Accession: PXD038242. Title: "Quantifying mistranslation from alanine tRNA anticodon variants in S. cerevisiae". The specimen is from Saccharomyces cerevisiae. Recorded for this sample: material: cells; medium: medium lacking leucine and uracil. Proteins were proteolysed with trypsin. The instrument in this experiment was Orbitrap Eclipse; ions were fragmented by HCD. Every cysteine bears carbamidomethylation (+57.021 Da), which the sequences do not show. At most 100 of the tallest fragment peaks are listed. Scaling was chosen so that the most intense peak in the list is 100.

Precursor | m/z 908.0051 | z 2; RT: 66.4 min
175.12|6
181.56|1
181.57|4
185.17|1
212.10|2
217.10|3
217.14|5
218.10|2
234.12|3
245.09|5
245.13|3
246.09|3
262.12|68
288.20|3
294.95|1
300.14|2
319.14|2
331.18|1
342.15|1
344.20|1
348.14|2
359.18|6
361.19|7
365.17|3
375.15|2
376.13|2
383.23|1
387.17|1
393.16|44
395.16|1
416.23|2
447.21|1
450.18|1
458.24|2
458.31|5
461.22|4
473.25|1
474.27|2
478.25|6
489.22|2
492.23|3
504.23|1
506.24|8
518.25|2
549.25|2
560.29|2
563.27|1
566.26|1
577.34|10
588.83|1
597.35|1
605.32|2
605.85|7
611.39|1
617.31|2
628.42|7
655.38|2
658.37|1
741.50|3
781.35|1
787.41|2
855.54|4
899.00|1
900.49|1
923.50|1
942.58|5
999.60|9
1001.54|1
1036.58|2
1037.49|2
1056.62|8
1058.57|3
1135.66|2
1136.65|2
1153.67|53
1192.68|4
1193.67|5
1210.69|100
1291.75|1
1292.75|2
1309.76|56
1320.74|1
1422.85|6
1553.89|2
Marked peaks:
  175.12 y1+
  212.10 GPG internal
  217.14 MI-CO internal
  218.10 NM-CO internal
  234.12 a2+
  245.09 b2-NH3+
  245.13 MI internal
  246.09 NM internal
  262.12 b2+
  288.20 y2+
  344.20 MIV internal
  359.18 NMI internal
  365.17 a3+
  375.15 b3-H2O+
  376.13 b3-NH3+
  393.16 b3+
  458.24 NMIV internal
  458.31 y3+
  478.25 a4+
  489.22 b4-NH3+
  506.24 b4+
  577.34 y10++
  605.32 b5+
  605.85 y11++
  611.39 y4-NH3+
  628.42 y4+
  655.38 y12++
  741.50 y5+
  855.54 y6+
  899.00 parent-H2O++
  942.58 y7+
  999.60 y8+
  1056.62 y9+
  1135.66 y10-H2O+
  1136.65 y10-NH3+
  1153.67 y10+
  1192.68 y11-H2O+
  1193.67 y11-NH3+
  1210.69 y11+
  1291.75 y12-H2O+
  1309.76 y12+
  1422.85 y13+
  1553.89 y14+
Best match: FNMIVGPGGSNIK(ac)K(ac)IR
Match probability: 90%
Other contenders: none close
PTMs: acetylation on K13 and acetylation on K14
Molecular formula: C81H135N23O22S
Precursor error: +4.6 ppm
Intensity explained: 86%
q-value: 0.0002
From protein: Protein SCP160 (SCP160, P06105)
Location: 1165-1180
Protein's organism: Saccharomyces cerevisiae
Precursor neutral mass: 1813.996 Da
Stretches of unproven order: F1-N2